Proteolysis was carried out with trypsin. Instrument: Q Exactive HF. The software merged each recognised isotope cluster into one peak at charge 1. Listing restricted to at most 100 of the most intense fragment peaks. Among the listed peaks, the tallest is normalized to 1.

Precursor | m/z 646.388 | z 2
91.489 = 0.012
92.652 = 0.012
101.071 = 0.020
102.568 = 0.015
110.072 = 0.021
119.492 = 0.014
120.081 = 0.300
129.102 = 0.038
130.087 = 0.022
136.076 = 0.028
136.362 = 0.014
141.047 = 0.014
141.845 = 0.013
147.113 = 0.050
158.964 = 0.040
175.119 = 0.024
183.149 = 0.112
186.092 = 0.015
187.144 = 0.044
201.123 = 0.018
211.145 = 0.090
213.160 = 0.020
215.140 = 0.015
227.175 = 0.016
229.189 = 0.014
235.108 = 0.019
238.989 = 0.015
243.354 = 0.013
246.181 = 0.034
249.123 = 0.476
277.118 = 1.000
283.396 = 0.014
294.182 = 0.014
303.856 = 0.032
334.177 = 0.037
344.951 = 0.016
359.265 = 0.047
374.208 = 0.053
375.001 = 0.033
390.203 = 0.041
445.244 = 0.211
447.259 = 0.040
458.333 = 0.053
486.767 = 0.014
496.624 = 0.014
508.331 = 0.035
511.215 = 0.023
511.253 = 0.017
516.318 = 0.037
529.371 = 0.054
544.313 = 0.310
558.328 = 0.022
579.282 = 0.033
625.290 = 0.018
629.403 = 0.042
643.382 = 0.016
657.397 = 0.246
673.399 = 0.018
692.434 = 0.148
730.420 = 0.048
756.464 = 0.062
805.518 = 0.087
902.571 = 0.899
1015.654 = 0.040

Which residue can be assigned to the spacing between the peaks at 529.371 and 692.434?
A difference of 163.063 is observed; it matches tyrosine (Y), residue mass 163.063.

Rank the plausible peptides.
FEIPLYAVIVK (confidence 0.99)

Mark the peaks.
147.113 -> y1, 246.181 -> y2, 359.265 -> y3, 458.333 -> y4, 529.371 -> y5, 692.434 -> y6, 805.518 -> y7, 902.571 -> y8, 1015.654 -> y9, 508.331 -> y9(2+), 277.118 -> b2, 390.203 -> b3, 129.102 -> y1-H2O, 130.087 -> y1-NH3, 249.123 -> a2, 183.149 -> internal-IP-CO, 211.145 -> internal-IP, 213.160 -> internal-VI, 235.108 -> internal-YA, 334.177 -> internal-YAV, 374.208 -> internal-PLY, 445.244 -> internal-PLYA, 447.259 -> internal-LYAV, 544.313 -> internal-PLYAV, 657.397 -> internal-PLYAVI, 120.081 -> Imm-F, 136.076 -> Imm-Y

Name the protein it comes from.
DUF1512 domain-containing protein (NVIE_007830, A0A060HP75), residues 331 to 341.

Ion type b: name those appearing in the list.
b2 and b3.

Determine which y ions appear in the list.
y1, y2, y3, y4, y5, y6, y7, y8 and y9.

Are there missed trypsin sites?
Count: 0.